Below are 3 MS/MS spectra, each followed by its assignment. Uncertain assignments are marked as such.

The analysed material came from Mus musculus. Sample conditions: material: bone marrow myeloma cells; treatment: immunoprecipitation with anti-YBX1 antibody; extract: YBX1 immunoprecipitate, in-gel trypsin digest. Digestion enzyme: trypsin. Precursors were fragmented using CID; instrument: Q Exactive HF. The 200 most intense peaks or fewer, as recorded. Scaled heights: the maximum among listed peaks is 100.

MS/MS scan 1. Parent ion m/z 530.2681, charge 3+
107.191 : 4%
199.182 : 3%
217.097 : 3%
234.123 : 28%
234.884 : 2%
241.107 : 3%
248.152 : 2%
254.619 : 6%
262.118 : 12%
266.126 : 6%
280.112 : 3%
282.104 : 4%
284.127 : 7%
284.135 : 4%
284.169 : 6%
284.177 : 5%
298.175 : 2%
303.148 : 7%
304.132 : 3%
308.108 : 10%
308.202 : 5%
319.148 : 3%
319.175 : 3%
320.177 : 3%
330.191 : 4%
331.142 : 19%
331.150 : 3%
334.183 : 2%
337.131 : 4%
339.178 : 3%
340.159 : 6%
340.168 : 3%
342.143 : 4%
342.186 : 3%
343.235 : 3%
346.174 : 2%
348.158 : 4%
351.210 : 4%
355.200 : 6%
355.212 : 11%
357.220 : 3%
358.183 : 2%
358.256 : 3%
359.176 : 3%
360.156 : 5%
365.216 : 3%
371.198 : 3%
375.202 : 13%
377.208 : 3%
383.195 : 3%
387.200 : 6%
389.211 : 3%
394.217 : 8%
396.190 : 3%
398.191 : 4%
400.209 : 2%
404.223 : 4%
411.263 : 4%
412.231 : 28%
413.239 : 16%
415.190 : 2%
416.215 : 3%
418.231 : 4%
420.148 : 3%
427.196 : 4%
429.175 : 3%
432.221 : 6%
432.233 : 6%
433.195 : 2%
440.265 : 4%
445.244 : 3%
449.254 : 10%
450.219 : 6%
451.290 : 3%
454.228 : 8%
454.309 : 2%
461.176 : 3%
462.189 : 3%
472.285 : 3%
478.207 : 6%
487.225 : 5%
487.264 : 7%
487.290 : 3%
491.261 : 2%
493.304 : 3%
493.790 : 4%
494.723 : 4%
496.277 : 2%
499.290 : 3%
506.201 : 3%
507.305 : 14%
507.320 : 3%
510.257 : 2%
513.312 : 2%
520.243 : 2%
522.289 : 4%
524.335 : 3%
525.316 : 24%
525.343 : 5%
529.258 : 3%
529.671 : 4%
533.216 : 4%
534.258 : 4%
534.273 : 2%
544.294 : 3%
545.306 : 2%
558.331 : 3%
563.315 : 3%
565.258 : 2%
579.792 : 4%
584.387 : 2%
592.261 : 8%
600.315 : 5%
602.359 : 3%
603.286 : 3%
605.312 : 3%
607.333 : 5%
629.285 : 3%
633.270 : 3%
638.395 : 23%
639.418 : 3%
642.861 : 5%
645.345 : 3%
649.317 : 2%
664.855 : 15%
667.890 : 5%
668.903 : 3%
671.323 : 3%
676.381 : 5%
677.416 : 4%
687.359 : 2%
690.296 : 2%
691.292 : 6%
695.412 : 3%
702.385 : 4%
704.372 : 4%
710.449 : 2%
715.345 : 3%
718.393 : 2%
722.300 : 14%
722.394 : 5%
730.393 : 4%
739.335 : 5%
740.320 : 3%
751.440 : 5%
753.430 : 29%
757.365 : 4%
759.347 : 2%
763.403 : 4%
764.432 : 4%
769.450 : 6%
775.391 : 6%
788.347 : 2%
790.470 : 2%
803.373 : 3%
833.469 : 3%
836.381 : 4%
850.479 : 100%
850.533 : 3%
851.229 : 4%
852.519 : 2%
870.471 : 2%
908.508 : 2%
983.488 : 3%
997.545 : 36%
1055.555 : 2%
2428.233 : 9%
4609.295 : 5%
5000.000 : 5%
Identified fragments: y2 284.169 | y3 355.212 | y4 412.231 | y5 525.316 | y6 638.395 | y7 753.430 | y8 850.479 | y9 997.545 | b2 262.118 | b3 375.202 | b4 432.221 | b5 592.261 | b6 739.335 | b7 836.381 | y4-18 394.217 | y8-17 833.469 | a2 234.123 | int GAH 266.126 | int C(+57.02)F-28 280.112 | int C(+57.02)F 308.108 | int LGC(+57.02) 331.142 | int FPD 360.156 | int PDIIG 496.277
Candidates, best first: {"(+57.02)-GFLGC(+57.02)FPDIIGAHK": "75%"}
Observed mass: 1587.782 Da

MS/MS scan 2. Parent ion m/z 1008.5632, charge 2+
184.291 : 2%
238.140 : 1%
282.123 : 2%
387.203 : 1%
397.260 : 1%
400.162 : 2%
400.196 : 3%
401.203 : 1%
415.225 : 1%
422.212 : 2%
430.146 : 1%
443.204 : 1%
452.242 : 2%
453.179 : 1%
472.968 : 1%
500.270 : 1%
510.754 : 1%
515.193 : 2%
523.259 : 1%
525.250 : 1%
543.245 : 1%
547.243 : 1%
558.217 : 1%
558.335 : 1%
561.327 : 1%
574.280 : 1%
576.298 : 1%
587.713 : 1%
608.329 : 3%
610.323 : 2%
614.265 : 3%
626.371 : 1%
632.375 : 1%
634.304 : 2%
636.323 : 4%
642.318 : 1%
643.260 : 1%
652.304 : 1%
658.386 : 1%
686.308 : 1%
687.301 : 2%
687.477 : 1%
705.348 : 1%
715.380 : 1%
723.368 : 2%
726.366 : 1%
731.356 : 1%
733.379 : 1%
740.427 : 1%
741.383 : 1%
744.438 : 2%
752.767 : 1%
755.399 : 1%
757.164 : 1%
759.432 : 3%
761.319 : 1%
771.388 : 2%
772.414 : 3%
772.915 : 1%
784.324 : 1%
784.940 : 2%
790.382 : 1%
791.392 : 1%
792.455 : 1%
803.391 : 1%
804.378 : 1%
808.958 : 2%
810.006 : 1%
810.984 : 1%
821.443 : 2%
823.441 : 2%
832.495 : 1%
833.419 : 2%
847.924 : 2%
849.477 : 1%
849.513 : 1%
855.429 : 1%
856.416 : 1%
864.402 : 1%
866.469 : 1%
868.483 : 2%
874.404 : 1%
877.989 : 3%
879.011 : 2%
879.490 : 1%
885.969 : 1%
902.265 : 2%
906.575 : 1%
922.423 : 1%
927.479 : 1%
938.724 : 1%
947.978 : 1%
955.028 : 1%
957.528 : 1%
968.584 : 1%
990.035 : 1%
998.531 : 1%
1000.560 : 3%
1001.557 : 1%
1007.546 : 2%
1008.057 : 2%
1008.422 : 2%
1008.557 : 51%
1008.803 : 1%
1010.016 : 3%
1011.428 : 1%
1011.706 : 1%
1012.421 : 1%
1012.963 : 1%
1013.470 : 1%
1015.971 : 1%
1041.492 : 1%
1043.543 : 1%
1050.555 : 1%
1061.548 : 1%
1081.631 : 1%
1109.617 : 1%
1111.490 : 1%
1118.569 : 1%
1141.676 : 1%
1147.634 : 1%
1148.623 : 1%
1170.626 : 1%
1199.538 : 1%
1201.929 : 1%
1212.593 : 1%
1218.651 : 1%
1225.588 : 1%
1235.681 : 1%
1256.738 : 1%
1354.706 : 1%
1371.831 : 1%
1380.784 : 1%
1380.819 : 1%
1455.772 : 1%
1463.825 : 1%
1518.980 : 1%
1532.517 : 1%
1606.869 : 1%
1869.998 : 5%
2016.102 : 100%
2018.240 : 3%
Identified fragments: y5 561.327 | y6 755.399 | y7 868.483 | y12 1380.784 | y13^2 759.432 | y14^2 808.958 | b3 400.196 | b5 636.323 | b6 723.368 | b10 1148.623 | b12 1455.772 | b15^2 877.989 | b16 1869.998 | b6-18 705.348 | a5 608.329 | precursor^2 1008.557 | precursor 2016.102 | b3 13C 401.203
Candidates, best first: {"VWNVHSVLNVLH(+57.02)SLVDK": "30%", "VWNVHSVLNVLHSLVD(+57.02)K": "5%"}
Observed mass: 2015.112 Da

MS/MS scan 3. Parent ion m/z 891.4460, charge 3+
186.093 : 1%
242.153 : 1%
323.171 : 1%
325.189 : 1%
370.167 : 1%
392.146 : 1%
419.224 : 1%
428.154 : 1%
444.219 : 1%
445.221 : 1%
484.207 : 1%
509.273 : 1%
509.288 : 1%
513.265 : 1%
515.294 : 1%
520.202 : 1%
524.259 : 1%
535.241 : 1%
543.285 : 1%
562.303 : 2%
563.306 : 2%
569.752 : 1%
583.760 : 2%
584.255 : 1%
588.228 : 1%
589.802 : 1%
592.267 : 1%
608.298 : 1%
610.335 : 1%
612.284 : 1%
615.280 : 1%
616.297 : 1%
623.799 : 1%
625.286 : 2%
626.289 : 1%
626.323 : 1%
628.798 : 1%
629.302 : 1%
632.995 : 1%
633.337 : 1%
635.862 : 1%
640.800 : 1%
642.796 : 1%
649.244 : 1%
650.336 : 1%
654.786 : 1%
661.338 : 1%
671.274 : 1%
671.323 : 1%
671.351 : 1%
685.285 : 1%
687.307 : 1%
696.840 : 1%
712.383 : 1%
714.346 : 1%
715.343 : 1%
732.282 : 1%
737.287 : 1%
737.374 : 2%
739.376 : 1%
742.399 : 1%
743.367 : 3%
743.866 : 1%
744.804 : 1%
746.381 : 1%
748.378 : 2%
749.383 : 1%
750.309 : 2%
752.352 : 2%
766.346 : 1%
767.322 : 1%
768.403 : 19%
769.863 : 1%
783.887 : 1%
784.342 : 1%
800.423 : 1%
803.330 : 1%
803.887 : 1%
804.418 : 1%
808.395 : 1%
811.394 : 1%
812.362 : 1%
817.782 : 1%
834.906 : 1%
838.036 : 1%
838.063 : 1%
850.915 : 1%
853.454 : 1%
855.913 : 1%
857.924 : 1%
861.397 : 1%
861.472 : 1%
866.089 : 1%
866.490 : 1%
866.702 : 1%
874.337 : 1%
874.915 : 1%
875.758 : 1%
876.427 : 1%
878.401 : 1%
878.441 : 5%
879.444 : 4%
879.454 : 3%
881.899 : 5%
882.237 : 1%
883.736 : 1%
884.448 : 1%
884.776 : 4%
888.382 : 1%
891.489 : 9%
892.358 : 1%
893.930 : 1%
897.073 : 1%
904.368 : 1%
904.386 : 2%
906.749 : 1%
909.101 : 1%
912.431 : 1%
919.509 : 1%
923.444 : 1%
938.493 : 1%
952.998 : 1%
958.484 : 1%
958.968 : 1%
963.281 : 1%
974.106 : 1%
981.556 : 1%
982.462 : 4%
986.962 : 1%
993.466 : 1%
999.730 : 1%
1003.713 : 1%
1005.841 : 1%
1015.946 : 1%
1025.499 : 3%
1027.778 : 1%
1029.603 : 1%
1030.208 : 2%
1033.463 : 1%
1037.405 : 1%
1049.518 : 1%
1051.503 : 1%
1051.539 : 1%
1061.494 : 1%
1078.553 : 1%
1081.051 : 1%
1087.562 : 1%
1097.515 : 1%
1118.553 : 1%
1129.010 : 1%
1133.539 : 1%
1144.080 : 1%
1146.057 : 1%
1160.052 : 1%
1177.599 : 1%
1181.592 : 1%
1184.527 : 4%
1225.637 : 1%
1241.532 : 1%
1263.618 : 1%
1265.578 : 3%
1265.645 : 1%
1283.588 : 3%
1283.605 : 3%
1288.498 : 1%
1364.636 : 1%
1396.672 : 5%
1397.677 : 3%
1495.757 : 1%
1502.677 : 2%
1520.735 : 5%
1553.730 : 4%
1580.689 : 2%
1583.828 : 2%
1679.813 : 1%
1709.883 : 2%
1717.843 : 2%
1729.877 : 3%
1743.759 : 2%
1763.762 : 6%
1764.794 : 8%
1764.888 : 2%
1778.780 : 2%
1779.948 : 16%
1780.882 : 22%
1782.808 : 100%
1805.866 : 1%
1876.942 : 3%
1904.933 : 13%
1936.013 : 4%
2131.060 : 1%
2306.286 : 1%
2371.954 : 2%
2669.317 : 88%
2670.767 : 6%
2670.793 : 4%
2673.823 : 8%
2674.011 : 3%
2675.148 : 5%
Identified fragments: y4 444.219 | y5 543.285 | y6 671.351 | y7 768.403 | y11 1177.599 | b7 812.362 | b9 982.462 | b11 1184.527 | b12 1283.588 | b13 1396.672 | b14 1495.757 | b14^2 748.378 | b17 1805.866 | b18 1904.933 | y3-17 370.167 | y10-17 1061.494 | y22-17^2 1144.080 | b11-18^2 583.760 | b12-18 1265.578 | b14-18^2 739.376 | a18 1876.942 | b13 13C 1397.677
Candidates, best first: {"DRPQEADGIDSVIVVD(-18.01)NVPQVGPDR": "40%"}
Observed mass: 2671.316 Da